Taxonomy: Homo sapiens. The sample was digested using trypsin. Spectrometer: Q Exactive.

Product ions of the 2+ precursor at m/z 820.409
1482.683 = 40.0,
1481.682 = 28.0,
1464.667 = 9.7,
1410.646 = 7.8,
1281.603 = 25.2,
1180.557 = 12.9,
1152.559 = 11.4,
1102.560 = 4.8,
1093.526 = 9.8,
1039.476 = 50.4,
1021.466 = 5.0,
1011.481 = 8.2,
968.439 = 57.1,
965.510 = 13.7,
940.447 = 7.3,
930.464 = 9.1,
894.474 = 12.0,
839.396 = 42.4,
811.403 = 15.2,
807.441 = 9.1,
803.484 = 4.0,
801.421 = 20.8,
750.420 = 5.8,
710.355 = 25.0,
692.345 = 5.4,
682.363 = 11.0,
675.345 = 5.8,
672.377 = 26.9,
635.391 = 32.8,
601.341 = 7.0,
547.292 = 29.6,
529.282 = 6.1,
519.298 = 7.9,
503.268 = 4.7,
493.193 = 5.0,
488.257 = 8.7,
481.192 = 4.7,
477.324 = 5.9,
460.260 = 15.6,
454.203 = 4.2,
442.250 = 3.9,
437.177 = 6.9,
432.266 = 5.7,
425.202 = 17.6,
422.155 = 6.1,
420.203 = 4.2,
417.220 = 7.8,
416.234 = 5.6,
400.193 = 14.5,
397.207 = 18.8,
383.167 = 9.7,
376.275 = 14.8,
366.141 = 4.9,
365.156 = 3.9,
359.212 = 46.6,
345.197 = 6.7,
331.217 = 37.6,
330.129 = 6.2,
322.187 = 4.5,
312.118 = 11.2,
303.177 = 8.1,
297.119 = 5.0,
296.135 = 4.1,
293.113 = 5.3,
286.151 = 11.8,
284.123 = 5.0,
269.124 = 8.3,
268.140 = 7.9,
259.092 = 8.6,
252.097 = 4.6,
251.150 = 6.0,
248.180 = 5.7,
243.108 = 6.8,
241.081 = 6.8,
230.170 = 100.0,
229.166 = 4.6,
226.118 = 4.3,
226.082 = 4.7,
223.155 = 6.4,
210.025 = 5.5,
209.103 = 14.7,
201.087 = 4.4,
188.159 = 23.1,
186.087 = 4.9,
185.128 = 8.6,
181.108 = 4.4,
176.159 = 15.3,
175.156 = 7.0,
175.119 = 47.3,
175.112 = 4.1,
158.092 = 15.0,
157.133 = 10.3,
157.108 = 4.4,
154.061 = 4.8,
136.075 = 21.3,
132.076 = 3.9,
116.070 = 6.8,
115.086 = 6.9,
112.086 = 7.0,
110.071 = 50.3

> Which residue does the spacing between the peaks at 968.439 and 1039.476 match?
The step is 71.037; alanine (A) has residue mass 71.037 and matches it.

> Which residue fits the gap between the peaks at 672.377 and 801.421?
Gap: 129.044 | Match: glutamate (E) | Residue mass: 129.043

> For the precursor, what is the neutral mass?
Neutral mass: 1638.803 Da; formula: (m/z − 1.00728) × 2.

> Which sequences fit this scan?
[TMT6plex]-ETSYEEALANQR 99%

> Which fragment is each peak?
cleaved tag at 230.170, b6 at 968.439, b7 at 1039.476, y1 at 175.119, b1 at 359.212, b5 at 839.396, a1 at 331.217, b3 at 547.292, y6 at 672.377, y11 at 1281.603, b4 at 710.355, Imm-Y at 136.075, y7 at 801.421, b2 at 460.260, prec-H2O++ at 811.403, y1-NH3 at 158.092, y3-NH3 at 400.193, y10 at 1180.557, y2-NH3 at 286.151, b8 at 1152.559, internal EEA-H2O at 312.118, a4 at 682.363, internal AL-CO at 157.133, y9 at 1093.526, y8 at 930.464, y4 at 488.257, internal EE at 259.092, internal AL at 185.128, a7 at 1011.481, y2 at 303.177, a3 at 519.298, y3 at 417.220, a6 at 940.447, y5 at 601.341, Imm-R-NH3 at 112.086, internal NQ at 243.108, internal EE-H2O at 241.081, internal EEA at 330.129, internal YEE at 422.155, b3-H2O at 529.282, a2 at 432.266, b4-H2O at 692.345, internal YE at 293.113, b7-H2O at 1021.466, internal YEEA at 493.193, internal AN at 186.087, internal TSYE at 481.192, y1-H2O at 157.108, internal EA at 201.087, b2-H2O at 442.250

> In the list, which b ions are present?
b1, b2, b3, b4, b5, b6, b7 and b8.